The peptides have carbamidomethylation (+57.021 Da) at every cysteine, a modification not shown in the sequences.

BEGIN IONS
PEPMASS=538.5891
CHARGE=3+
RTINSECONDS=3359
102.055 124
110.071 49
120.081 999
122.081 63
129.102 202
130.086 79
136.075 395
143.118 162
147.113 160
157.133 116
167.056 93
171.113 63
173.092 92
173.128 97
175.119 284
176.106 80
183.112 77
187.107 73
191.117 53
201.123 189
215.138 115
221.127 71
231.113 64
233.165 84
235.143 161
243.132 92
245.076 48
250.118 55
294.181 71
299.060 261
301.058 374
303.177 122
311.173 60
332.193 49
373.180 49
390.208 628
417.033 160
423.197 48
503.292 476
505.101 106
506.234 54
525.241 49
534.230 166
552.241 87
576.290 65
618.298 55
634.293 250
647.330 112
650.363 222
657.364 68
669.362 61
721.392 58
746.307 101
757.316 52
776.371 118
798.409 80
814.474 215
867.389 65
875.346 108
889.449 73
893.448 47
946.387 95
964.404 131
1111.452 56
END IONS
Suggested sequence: EVGHEPDEAFLSGAR
Assignment confidence: 0.99
Mods: none
Calculated monoisotopic mass: 1612.7481 Da
Matched intensity: 45%
Measured neutral mass: 1612.745 Da
Fragment ions:
ion	m/z
a1+	102.055
Imm-H	110.071
Imm-F	120.081
y1+	175.119
a2+	201.123
DE internal	245.076
y3+	303.177
AFL internal	332.193
y4-NH3+	373.180
y4+	390.208
b4+	423.197
y5+	503.292
b5-H2O+	534.230
b5+	552.241
y6+	650.363
y7+	721.392
b7-H2O+	746.307
b8-H2O+	875.346
b9-H2O+	946.387
b9+	964.404

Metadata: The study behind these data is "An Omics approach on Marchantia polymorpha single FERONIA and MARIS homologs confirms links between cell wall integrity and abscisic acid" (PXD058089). The sample was obtained from Marchantia polymorpha. Experimental condition: run type: fraction series; material: thallus with rhizoids; pooled conditions: Tak-1, Tak-2, Mpfer-1, Mpmri-1; extract: strong cation exchange fractionation; fraction: SCX fraction 7. Proteins were cut into peptides with trypsin. The fragmentation method was HCD, and the measurements were made on Q Exactive Plus.